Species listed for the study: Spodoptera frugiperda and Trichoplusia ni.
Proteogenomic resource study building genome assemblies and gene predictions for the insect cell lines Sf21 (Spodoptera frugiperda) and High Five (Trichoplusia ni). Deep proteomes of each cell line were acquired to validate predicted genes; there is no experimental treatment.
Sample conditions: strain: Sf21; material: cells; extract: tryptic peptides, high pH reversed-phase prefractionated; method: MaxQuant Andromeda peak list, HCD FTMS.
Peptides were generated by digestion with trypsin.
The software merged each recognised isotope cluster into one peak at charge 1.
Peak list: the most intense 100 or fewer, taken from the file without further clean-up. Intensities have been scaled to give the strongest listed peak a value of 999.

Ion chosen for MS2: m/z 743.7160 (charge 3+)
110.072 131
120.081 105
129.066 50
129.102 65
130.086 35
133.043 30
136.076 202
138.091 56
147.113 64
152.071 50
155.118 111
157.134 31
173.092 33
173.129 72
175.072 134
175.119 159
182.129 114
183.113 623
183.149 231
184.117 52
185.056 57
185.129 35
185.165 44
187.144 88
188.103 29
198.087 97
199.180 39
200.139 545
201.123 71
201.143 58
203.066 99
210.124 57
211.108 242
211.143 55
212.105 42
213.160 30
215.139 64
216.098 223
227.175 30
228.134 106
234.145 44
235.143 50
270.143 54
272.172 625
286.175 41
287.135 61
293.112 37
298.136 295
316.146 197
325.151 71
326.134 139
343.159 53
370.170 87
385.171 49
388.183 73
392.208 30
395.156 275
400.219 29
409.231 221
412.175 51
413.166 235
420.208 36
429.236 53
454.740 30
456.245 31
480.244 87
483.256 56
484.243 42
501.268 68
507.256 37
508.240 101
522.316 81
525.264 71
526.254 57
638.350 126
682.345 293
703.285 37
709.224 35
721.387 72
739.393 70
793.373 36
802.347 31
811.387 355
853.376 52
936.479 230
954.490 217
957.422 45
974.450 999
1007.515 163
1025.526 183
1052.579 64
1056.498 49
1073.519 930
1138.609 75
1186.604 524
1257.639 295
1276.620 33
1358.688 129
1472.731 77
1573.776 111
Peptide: QVDSLLTNTAIVYEC(cam)LHPR - 99%
Elemental formula: C97H157N27O31S
Calculated mass: 2228.1260 Da
Matched intensity: 75%
Bond coverage: 15 of 18
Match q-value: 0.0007
Observed mass: 2228.126 Da
Order not fixed by the main ion series: Q1-V2, S4-L6
Assignments: 974.450 (y7), 1073.519 (y8), 272.172 (y2), 183.113 (internal SL-H2O), 200.139 (a2), 1186.604 (y9), 811.387 (y6), 1257.639 (y10), 682.345 (y5), 211.108 (b2-NH3), 413.166 (b4-NH3), 216.098 (internal TN), 409.231 (y3), 954.490 (b9-H2O), 136.076 (Y immonium), 1025.526 (b10-H2O), 175.119 (y1), 326.134 (b3-NH3), 175.072 (internal DS-CO), 110.072 (H immonium), 1358.688 (y11), 638.350 (b6-H2O), 1573.776 (y13), 228.134 (b2), 203.066 (internal DS), 198.087 (internal TN-H2O), 187.144 (internal LT-CO), 522.316 (y4), 1472.731 (y12), 1138.609 (b11-H2O), 388.183 (internal TNTA), 173.129 (internal SL-CO), 325.151 (b3-H2O), 201.123 (internal SL), 525.264 (b5-H2O), 739.393 (b7-H2O), 215.139 (internal LT), 287.135 (internal NTA), 201.143 (a2 M+1), 210.124 (b2-H2O), 185.056 (internal DS-H2O), 526.254 (b5-NH3), 343.159 (b3), 429.236 (internal DSLL), 184.117 (internal SL-H2O M+1), 1056.498 (y8-NH3), 957.422 (y7-NH3), 185.165 (internal IV-CO), 286.175 (internal TAI), 199.180 (internal LL-CO), 293.112 (internal YE), 793.373 (y6-H2O), 185.129 (internal AI), 173.092 (internal TA), 157.134 (internal AI-CO), 392.208 (y3-NH3), 227.175 (internal LL), 133.043 (C(cam) immonium), 213.160 (internal IV), 188.103 (internal TN-CO), 400.219 (internal NTAI)